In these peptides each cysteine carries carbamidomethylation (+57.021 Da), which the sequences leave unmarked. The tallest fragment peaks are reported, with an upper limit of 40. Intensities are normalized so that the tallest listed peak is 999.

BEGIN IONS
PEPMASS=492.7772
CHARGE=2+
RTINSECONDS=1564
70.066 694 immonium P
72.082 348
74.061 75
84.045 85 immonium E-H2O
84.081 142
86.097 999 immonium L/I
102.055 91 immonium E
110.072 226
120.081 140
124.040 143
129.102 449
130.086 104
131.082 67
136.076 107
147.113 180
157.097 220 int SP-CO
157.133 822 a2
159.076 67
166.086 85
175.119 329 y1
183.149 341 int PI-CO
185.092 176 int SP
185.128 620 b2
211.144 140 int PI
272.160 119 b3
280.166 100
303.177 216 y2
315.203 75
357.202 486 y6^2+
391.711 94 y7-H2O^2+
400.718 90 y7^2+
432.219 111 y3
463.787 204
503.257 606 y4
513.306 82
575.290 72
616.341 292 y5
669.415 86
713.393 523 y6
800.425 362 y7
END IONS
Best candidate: ALSPIAEQR
Confidence: 99%
Mods: none; Molecular formula: C42H73N13O14; Calculated monoisotopic mass: 983.5400 Da; Backbone bonds with an ion: 7 of 8; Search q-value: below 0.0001; Neutral mass: 983.540 Da

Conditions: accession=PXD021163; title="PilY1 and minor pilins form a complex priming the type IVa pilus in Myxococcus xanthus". The sample material stems from Myxococcus xanthus DK 1622. Conditions of this sample: strain: DK1622 derivative. The enzyme used for digestion was trypsin. Measurements were performed with Q Exactive as the instrument.